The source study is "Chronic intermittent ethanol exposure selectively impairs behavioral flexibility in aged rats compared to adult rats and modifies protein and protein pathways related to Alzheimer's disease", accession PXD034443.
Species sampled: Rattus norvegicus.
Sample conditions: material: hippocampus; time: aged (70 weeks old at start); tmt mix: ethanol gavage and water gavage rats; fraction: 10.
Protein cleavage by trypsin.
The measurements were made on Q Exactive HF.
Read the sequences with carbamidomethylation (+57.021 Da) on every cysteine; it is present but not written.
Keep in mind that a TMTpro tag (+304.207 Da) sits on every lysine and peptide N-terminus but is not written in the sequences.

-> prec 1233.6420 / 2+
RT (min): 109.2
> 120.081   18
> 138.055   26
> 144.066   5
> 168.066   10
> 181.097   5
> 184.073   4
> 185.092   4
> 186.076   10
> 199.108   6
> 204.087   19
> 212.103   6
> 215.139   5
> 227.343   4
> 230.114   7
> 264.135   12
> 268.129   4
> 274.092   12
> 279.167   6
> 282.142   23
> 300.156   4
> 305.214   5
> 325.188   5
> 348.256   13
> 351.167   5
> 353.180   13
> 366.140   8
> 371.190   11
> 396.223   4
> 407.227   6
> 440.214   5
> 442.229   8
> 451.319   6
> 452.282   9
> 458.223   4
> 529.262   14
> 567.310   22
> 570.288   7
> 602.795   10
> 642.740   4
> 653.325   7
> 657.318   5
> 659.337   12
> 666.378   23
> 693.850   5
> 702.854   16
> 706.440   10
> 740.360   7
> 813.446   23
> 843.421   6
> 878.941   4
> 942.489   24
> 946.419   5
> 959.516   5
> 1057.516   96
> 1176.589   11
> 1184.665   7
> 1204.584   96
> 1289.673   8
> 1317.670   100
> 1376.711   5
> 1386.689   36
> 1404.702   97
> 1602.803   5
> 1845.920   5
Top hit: FDVFEDFISPTTAAQTLLF 0.99
PTMs: only the fixed ones | Chemical formula: C111[13C]7H173N21[15N]2O34 | Error: +0.1 ppm | Matched intensity: 68% | Cleavage: one end was not made by the enzyme | Stretches of unproven order: P10-T11, T12-A14, Q15-L17, L18-F19
Peak labels: y2 (279.167) | b1 (452.282) | b2 (567.310) | b3 (666.378) | b4 (813.446) | b5 (942.489) | b6 (1057.516) | b7 (1204.584) | b8 (1317.670) | b9 (1404.702) | b11 (1602.803) | b14 (1845.920) | b9-H2O (1386.689) | a7 (1176.589) | a8 (1289.673) | a9 (1376.711) | internal-PT-H2O (181.097) | internal-SP (185.092) | internal-PT (199.108) | internal-QT-H2O (212.103) | internal-TL (215.139) | internal-QT (230.114) | internal-PTT (300.156) | internal-PTTA (371.190) | internal-PTTAA (442.229) | internal-PTTAAQ (570.288) | immonium F (120.081) | intact tag (305.214)